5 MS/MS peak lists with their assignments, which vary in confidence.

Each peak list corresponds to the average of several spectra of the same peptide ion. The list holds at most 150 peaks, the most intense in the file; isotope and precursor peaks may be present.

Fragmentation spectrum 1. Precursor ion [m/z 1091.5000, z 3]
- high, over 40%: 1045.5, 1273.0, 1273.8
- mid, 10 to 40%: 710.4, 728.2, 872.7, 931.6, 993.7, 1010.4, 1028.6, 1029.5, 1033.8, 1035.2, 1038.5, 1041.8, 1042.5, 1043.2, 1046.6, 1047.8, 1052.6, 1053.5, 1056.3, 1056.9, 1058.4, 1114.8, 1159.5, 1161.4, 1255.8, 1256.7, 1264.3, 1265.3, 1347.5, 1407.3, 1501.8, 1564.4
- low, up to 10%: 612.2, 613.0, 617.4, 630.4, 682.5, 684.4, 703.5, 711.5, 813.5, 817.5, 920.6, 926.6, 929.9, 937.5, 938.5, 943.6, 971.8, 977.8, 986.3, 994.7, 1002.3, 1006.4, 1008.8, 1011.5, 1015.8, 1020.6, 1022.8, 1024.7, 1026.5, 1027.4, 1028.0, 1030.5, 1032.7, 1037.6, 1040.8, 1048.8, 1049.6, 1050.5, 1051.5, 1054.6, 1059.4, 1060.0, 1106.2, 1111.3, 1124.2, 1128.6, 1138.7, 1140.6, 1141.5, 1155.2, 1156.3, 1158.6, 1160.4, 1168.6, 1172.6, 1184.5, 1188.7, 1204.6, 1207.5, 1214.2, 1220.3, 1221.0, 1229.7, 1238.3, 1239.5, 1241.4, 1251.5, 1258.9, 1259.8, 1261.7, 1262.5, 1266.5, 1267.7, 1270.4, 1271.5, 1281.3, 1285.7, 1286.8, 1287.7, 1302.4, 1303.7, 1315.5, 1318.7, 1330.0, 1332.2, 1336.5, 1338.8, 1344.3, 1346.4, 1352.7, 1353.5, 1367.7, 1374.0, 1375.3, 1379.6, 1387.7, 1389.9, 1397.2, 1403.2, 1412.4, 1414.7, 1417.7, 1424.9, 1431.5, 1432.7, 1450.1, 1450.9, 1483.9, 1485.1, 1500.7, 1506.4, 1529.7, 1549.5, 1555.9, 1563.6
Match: TPS(ph)NTFPLNSYNIQDDLNINNNTNNNLK (prob. 0.50); alternatively T(ph)PSNTFPLNSYNIQDDLNINNNTNNNLK (prob. 0.35); alternatively TPSNT(ph)FPLNSYNIQDDLNINNNTNNNLK (prob. 0.10)
Localization is not certain.
Peak labels under the best match:
703.5  y6
817.5  y7
931.6  y8
1045.5  y9
1158.6  y10
1500.7  y13
872.7  y15²⁺
728.2  b6
938.5  b8
1052.6  b9
1529.7  b13
1114.8  b19²⁺
1028.6  y9-NH3
1264.3  y22-H2O²⁺
630.4  b6-H3PO4
710.4  b6-H2O
1204.6  b11-H3PO4
1318.7  b12-H3PO4
1273.0  y22²⁺ or y11
711.5  b6-H2O 13C
1046.6  y9 13C

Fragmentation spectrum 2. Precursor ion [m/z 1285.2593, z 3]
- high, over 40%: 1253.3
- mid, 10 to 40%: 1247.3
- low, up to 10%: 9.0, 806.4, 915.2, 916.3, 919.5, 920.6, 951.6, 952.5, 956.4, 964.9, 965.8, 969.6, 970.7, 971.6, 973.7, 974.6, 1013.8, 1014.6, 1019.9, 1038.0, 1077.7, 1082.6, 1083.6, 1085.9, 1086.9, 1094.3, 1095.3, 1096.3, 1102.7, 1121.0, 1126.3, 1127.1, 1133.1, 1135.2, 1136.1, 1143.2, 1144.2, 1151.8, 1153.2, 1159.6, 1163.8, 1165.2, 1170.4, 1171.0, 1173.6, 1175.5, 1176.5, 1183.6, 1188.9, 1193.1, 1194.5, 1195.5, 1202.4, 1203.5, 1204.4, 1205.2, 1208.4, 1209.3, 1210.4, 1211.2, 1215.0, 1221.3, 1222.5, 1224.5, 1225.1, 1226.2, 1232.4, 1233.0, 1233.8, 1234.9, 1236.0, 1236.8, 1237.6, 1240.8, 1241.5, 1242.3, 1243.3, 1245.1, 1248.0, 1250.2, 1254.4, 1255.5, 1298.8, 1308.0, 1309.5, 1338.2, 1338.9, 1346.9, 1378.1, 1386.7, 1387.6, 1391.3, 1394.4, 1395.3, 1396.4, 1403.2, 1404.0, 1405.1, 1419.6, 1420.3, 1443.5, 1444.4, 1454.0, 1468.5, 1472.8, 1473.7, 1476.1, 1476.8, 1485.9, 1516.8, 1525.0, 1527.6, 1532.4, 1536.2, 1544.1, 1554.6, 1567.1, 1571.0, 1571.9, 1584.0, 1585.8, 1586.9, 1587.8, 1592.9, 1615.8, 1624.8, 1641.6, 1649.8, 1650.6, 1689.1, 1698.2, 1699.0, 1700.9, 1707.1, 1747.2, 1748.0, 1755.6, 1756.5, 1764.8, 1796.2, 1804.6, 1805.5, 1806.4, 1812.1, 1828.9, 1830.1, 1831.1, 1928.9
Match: Y(ph)TDEGKRSPQFFNPYDKDLYNLLYTNLDDTK (prob. 0.55); alternatively YTDEGKRS(ph)PQFFNPYDKDLYNLLYTNLDDTK (prob. 0.20); alternatively YT(ph)DEGKRSPQFFNPYDKDLYNLLYTNLDDTK (prob. 0.20)
Localization is not certain.
Peak labels under the best match:
806.4  y7
969.6  y8
1828.9  y15
1698.2  y28²⁺
1755.6  y29²⁺
1013.8  b16²⁺
1135.2  b18²⁺
1236.8  b30³⁺
970.7  y8 13C
1830.1  y15 13C

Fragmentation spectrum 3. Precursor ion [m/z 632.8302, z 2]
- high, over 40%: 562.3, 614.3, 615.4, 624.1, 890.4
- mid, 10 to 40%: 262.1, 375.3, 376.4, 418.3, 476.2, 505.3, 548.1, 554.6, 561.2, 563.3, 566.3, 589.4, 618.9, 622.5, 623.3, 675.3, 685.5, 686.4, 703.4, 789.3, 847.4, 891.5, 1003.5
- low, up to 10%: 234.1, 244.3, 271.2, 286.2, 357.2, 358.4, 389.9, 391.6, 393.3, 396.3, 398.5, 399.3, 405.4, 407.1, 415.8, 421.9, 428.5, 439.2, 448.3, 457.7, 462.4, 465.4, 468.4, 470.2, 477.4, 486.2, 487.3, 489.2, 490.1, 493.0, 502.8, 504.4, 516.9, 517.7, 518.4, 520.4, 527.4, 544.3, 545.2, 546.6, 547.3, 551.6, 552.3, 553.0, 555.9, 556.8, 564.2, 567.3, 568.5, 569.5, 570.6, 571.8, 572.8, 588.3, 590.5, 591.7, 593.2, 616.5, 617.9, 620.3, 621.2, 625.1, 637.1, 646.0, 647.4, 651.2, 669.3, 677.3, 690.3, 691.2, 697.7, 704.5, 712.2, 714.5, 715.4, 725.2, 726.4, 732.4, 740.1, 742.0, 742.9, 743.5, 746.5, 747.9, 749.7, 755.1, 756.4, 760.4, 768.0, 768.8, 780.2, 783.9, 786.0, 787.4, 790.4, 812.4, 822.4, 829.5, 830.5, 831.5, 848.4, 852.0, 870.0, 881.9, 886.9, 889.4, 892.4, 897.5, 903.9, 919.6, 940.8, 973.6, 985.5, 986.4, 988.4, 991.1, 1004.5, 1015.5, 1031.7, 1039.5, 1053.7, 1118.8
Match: NFLTNIGSPSSK (prob. 0.99)
Modifications: none
Bonds covered: 7 of 11
Peak labels:
418.3  y4
505.3  y5
562.3  y6
675.3  y7
789.3  y8
890.4  y9
1003.5  y10
262.1  b2
375.3  b3
476.2  b4
703.4  b6
760.4  b7
847.4  b8
487.3  y5-H2O
985.5  y10-H2O
357.2  b3-H2O
830.5  b8-NH3
624.1  precursor-H2O²⁺
477.4  b4 13C
563.3  y6 13C
704.5  b6 13C
790.4  y8 13C
831.5  b8-NH3 13C
848.4  b8 13C
891.5  y9 13C
1004.5  y10 13C

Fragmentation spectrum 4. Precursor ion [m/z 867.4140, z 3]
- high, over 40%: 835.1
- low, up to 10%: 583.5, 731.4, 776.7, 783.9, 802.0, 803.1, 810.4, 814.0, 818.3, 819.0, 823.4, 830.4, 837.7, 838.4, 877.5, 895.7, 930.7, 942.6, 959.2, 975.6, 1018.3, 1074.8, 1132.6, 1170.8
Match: KIILDS(ph)VSDKEC(cam)SDAKENNINK (prob. 0.45); alternatively KIILDSVS(ph)DKEC(cam)SDAKENNINK (prob. 0.30); alternatively KIILDSVSDKEC(cam)S(ph)DAKENNINK (prob. 0.10)
Localization is not certain.
Peak labels under the best match:
930.7  y8
1018.3  y18-H3PO4²⁺
1074.8  y19-H3PO4²⁺
835.1  precursor-H3PO4³⁺

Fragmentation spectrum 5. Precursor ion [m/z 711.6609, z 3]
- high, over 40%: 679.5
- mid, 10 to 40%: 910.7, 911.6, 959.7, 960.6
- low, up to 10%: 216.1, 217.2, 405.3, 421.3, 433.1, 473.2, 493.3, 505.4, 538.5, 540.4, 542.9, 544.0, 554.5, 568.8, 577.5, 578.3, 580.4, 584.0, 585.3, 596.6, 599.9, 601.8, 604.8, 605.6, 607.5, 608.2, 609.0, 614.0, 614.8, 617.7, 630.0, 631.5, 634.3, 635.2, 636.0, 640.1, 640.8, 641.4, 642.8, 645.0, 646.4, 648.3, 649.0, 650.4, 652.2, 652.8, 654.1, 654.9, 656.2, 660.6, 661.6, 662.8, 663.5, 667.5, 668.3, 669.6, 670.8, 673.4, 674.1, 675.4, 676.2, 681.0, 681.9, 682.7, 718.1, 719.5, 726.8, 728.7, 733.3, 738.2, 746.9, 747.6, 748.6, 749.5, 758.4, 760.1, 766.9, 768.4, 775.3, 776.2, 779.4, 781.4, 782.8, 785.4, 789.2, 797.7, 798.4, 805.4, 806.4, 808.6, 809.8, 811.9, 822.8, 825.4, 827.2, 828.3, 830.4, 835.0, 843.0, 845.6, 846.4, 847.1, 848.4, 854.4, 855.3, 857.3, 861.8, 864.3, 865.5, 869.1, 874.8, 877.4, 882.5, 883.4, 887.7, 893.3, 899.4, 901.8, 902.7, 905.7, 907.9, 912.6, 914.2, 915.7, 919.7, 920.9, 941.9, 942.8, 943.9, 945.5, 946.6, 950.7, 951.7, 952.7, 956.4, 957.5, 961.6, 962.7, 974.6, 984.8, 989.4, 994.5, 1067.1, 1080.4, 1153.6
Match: SKPLNTQLS(ph)KEENYNC(cam)K (prob. 0.45); alternatively SKPLNT(ph)QLSKEENYNC(cam)K (prob. 0.20); alternatively SKPLNTQLSKEENY(ph)NC(cam)K (prob. 0.20)
Localization is not certain.
Peak labels under the best match:
959.7  y15²⁺
607.5  y15-H3PO4³⁺
910.7  y15-H3PO4²⁺ or y14²⁺
679.5  precursor-H3PO4³⁺

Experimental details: Sample origin: Plasmodium falciparum. Method used for fragmentation: CID. Fragments were measured at unit resolution, so match them within 0.5 m/z.